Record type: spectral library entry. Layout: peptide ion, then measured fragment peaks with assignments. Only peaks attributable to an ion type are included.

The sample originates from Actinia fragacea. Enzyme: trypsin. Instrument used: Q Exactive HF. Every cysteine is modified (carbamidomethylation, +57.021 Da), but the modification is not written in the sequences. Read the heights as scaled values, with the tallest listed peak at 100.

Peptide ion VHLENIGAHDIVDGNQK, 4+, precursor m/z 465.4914
```
MZ 101.071 INT 11 <imm. Q>
MZ 102.055 INT 20 <imm. E>
MZ 110.071 INT 100 <imm. H>
MZ 129.102 INT 75 <y1-H2O>
MZ 130.086 INT 33 <y1-NH3>
MZ 147.112 INT 50 <y1>
MZ 209.139 INT 10 <a2>
MZ 237.134 INT 87 <b2>
MZ 240.134 INT 10 <b4 2+>
MZ 257.160 INT 8 <y2-H2O>
MZ 258.144 INT 27 <y2-NH3>
MZ 266.124 INT 15 <int(GAH)>
MZ 275.171 INT 9 <y2>
MZ 287.098 INT 9 <int(DGN)>
MZ 324.129 INT 7 <int(AHD)>
MZ 350.218 INT 34 <b3>
MZ 357.175 INT 11 <int(LEN)>
MZ 366.176 INT 9 <int(HDI)>
MZ 381.151 INT 32 <int(GAHD)>
MZ 389.213 INT 8 <y3>
MZ 429.209 INT 7 <y4-NH3>
MZ 446.234 INT 40 <y4>
MZ 479.260 INT 23 <b4>
MZ 486.256 INT 7 <b9 2+>
MZ 494.234 INT 38 <int(HLEN)>
MZ 513.254 INT 24 <y9 2+>
MZ 535.255 INT 38 <b10-NH3 2+>
MZ 543.250 INT 11 <y5-H2O>
MZ 543.768 INT 66 <b10 2+>
MZ 561.260 INT 82 <y5>
MZ 577.281 INT 40 <y11 2+>
MZ 593.302 INT 70 <b5>
MZ 600.310 INT 10 <b11 2+>
MZ 660.329 INT 21 <y6>
MZ 773.411 INT 11 <y7>
MZ 888.438 INT 19 <y8>
```
Match confidence: very strong

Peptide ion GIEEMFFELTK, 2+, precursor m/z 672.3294
```
MZ 102.055 INT 10 <imm. E>
MZ 104.053 INT 8 <imm. M>
MZ 120.081 INT 17 <imm. F>
MZ 129.102 INT 5 <y1-H2O>
MZ 130.086 INT 4 <y1-NH3>
MZ 143.117 INT 100 <a2>
MZ 147.112 INT 9 <y1>
MZ 171.112 INT 39 <b2>
MZ 215.138 INT 2 <int(LT)>
MZ 230.149 INT 4 <y2-H2O>
MZ 231.097 INT 6 <int(EE-CO)>
MZ 241.081 INT 7 <int(EE-H2O)>
MZ 243.133 INT 2 <int(IE)>
MZ 248.160 INT 18 <y2>
MZ 249.123 INT 1 <int(FE-CO)>
MZ 251.121 INT 3 <int(MF-CO)>
MZ 259.092 INT 15 <int(EE)>
MZ 261.089 INT 2 <int(EM)>
MZ 267.148 INT 3 <int(FF-CO)>
MZ 277.117 INT 7 <int(FE)>
MZ 279.115 INT 2 <int(MF)>
MZ 295.143 INT 5 <int(FF)>
MZ 300.154 INT 9 <b3>
MZ 343.234 INT 1 <y3-H2O>
MZ 361.243 INT 15 <y3>
MZ 372.121 INT 7 <int(EEM-H2O)>
MZ 390.128 INT 4 <int(EEM)>
MZ 390.201 INT 4 <int(FEL)>
MZ 392.714 INT 1 <y6 2+>
MZ 401.201 INT 2 <a4>
MZ 408.158 INT 2 <int(EMF)>
MZ 411.186 INT 1 <b4-H2O>
MZ 424.185 INT 9 <int(FFE)>
MZ 426.184 INT 3 <int(MFF)>
MZ 429.196 INT 4 <b4>
MZ 472.276 INT 3 <y4-H2O>
MZ 490.285 INT 14 <y4>
MZ 491.248 INT 2 <int(FELT)>
MZ 537.269 INT 3 <int(FFEL)>
MZ 555.223 INT 4 <int(EMFF)>
MZ 619.340 INT 2 <y5-H2O>
MZ 637.353 INT 28 <y5>
MZ 663.323 INT 2 <precursor-H2O 2+>
MZ 766.412 INT 2 <y6-H2O>
MZ 784.420 INT 31 <y6>
MZ 897.453 INT 1 <y7-H2O>
MZ 915.460 INT 24 <y7>
MZ 1026.491 INT 4 <y8-H2O>
MZ 1044.502 INT 16 <y8>
MZ 1155.535 INT 7 <y9-H2O>
MZ 1173.545 INT 21 <y9>
```
Match confidence: very strong